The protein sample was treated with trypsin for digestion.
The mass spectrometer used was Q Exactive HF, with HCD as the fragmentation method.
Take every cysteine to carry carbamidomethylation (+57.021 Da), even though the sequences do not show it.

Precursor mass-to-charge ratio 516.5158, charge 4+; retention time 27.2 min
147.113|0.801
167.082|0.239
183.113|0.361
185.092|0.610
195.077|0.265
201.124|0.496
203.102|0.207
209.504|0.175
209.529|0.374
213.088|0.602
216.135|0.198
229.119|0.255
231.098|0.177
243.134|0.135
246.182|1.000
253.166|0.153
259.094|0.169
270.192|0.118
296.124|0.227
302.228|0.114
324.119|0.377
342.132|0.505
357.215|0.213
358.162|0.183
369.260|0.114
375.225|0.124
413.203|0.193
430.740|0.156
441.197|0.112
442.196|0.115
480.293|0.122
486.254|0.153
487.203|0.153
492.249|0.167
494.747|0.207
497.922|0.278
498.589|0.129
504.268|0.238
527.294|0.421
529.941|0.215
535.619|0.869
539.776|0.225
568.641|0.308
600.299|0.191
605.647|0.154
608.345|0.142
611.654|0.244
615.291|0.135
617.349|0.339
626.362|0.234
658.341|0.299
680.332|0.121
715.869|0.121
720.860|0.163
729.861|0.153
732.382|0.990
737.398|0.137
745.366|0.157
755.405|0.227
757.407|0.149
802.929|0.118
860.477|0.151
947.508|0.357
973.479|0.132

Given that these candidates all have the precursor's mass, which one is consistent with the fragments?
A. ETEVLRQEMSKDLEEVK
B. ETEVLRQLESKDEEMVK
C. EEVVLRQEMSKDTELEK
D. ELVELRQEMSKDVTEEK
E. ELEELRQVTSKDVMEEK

A fits best.

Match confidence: 0.99
Labelled peaks: y1 (147.113), int. EV-CO (201.124), a2 (203.102), b2-H2O (213.088), int. SK (216.135), int. EV (229.119), b2 (231.098), int. LE (243.134), y2 (246.182), int. EE (259.094), int. LR (270.192), b3-H2O (342.132), y3-H2O (357.215), int. DLE (358.162), int. VLR (369.260), y3 (375.225), y7^2 (430.740), b4-H2O (441.197), y4-H2O (486.254), int. DLEE (487.203), y12^3 (497.922), y4 (504.268), int. LRQE (527.294), y13^3 (535.619), y9^2 (539.776), y14^3 (568.641), y15^3 (611.654), y5 (617.349), y6 (732.382), y13^2 (802.929), y7 (860.477), y8 (947.508)